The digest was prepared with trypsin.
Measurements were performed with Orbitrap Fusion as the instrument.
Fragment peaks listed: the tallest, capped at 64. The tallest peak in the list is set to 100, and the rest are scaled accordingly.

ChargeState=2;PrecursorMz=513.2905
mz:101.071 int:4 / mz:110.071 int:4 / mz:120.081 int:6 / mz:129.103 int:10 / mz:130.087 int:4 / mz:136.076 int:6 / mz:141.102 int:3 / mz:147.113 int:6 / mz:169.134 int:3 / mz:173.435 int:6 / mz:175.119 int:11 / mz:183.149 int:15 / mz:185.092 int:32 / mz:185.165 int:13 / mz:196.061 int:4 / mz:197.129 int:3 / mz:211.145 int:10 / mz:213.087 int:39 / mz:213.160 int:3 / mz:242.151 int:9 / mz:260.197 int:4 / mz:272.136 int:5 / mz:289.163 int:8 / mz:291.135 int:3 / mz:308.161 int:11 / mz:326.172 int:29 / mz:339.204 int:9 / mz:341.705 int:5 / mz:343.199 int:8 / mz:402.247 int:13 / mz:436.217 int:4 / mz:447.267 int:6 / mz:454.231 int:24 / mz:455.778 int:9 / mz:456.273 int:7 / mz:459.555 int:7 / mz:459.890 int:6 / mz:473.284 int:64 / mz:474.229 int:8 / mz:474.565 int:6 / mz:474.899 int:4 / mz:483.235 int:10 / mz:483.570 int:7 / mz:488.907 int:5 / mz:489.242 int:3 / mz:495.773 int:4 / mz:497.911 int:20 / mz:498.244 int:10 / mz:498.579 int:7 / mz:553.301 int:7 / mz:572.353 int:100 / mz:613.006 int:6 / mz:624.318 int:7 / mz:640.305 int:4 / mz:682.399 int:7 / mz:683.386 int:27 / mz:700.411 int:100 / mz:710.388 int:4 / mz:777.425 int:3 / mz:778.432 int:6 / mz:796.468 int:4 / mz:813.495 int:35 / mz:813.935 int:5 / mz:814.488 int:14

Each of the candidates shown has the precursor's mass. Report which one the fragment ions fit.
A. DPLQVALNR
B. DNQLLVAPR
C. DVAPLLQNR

A, i.e. DPLQVALNR. In terms of matched b and y ions, the counts are 12 for A, 4 for B and 3 for C.

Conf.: 0.99
Fragment matches: 101.071 -> immonium Q | 175.119 -> y1 | 183.149 -> int. PL-CO | 185.092 -> a2 | 211.145 -> int. PL | 213.087 -> b2 | 242.151 -> int. LQ | 272.136 -> y2-NH3 | 289.163 -> y2 | 308.161 -> b3-H2O | 326.172 -> b3 | 339.204 -> int. PLQ | 402.247 -> y3 | 436.217 -> b4-H2O | 447.267 -> y8-NH3++ | 454.231 -> b4 | 455.778 -> y8++ | 456.273 -> y8++ isotope | 473.284 -> y4 | 553.301 -> b5 | 572.353 -> y5 | 683.386 -> y6-NH3 | 700.411 -> y6 | 796.468 -> y7-NH3 | 813.495 -> y7 | 814.488 -> y7 isotope